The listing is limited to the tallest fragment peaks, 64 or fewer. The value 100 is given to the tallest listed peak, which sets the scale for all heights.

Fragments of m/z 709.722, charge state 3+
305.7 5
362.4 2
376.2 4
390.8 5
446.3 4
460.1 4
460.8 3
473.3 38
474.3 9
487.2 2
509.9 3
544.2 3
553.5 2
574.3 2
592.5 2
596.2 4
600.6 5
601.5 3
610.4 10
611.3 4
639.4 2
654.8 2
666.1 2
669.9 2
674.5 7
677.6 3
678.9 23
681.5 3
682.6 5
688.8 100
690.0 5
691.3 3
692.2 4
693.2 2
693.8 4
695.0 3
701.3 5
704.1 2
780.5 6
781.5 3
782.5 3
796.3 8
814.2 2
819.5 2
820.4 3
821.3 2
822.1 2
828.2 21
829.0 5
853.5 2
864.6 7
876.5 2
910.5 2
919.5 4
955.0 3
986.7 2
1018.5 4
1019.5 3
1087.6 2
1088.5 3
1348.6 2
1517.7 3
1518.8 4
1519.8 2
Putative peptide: [+229.1629]-EQGM[+15.9949]EVVSIEGIHPK[+229.1629]
P(correct): 99%
Formula: C87[13C]8H157N21[15N]2O29S
Theoretical neutral mass: 2126.1447 Da
Matched intensity: 36%
Backbone bonds with an ion: 10 of 14
Source protein: Kelch-like ECH-associated protein 1 (KEAP1, Q14145)
Residues: 117-131
Species: Homo sapiens
Identified fragments: 305.7 y3^2+ | 376.2 y1 | 390.8 y5^2+ | 473.3 y2 | 474.3 y2 M+1 | 487.2 b2 | 509.9 b7^2+ | 544.2 b3 | 610.4 y3 | 611.3 y3 M+1 | 691.3 b4 | 693.8 b11-18^2+ | 780.5 y5 | 781.5 y5 M+1 | 820.4 b5 | 821.3 b5 M+1 | 828.2 b13^2+ | 919.5 b6 | 1018.5 b7 | 1019.5 b7 M+1 | 1087.6 b8-18 | 1088.5 b8-17 | 1517.7 b12

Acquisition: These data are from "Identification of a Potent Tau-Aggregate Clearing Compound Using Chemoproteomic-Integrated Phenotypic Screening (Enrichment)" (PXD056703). The sample under study is from Homo sapiens. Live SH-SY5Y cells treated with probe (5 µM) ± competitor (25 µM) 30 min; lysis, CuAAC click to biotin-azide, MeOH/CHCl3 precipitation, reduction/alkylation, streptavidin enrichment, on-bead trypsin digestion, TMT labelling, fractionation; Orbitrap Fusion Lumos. The sample: strain: SH-SY5Y; material: cell lysate; extract: streptavidin enrichment of probe-labelled proteins. Peptides were produced with trypsin as the protease. The instrument in this experiment was Orbitrap Fusion Lumos; ions were fragmented by CID. Fragments were measured at unit resolution, so match them within 0.5 m/z.